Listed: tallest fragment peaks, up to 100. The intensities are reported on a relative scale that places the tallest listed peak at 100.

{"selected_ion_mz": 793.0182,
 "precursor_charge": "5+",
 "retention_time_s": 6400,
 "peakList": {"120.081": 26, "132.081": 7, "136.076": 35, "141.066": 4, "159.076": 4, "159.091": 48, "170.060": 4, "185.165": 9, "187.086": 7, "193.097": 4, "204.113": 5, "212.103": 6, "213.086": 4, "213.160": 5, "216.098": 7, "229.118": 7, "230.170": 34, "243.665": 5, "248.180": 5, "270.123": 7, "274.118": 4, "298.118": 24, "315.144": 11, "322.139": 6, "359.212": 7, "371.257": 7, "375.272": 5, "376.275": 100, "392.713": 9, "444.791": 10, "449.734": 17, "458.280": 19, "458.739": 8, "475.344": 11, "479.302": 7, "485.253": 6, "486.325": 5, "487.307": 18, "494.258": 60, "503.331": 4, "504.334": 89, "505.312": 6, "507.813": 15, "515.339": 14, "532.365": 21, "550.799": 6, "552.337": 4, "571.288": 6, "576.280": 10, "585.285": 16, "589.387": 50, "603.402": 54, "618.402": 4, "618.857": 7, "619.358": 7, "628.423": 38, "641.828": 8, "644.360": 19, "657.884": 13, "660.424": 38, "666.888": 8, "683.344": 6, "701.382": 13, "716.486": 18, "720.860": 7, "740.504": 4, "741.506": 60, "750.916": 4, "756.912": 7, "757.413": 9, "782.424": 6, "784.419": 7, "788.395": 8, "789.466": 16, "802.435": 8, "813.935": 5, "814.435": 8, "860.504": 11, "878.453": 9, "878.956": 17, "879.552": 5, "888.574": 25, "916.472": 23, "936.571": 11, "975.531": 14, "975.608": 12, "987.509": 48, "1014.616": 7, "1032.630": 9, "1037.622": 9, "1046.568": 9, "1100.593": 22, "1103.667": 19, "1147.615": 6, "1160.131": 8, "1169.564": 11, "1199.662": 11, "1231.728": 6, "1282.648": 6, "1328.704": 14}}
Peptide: [TMT6plex]-EVWGTNALVEWQPPK[TMT6plex]DDGNSEITGYLVQK[TMT6plex]
Estimated probability: 99%
Modifications: a TMT 6/10/11-plex tag on the N-terminus, a TMT 6/10/11-plex tag on K15 and a TMT 6/10/11-plex tag on K29
Precursor error: -8.4 ppm
Explained intensity: 42%
Backbone bonds with an ion: 18 of 28
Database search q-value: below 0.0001
Protein: Myosin-binding protein C, fast-type (MYBPC2, A0A3Q2KR66)
Species: Equus caballus
Stretches of unproven order: W11-Q12, P13-I22
Peak assignments:
Y immonium 136.076
W immonium 159.091
whole tag 230.170
internal-TGY 322.139
b1 359.212
y1 376.275
b2 458.280
y2-H2O 486.325
y2-NH3 487.307
y2 504.334
y3 603.402
b3 644.360
b4 701.382
y4 716.486
internal-PPK[TMT6plex]DD 782.424
b5-H2O 784.419
b5 802.435
y5 879.552
b6 916.472
y6 936.571
b7 987.509
y7 1037.622
b8 1100.593
y17^2 1160.131
b9 1199.662
b10 1328.704
Probable second peptide in the scan: [TMT6plex]-TLALLFSGAQTADAEAGGVK[TMT6plex], charge 3, m/z 793.44; its peaks: y2 475.344, b3 515.339, y3 532.365, y4 589.387, b4 628.423, y5 660.424, b5 741.506, y6 789.466, y7 860.504, b6 888.574, y8 975.531, b7 975.608, b8 1032.630, y9 1046.568, b9 1103.667, y10 1147.615, b10 1231.728

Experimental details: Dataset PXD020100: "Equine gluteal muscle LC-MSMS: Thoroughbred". Sample species: Equus caballus. Sample details: strain: Thoroughbred; material: gluteus medius muscle; mixed groups: 5 RER-susceptible and 5 control horses in one TMT11 multiplex. The digestion used trypsin. Mass spectrometer: Q Exactive HF.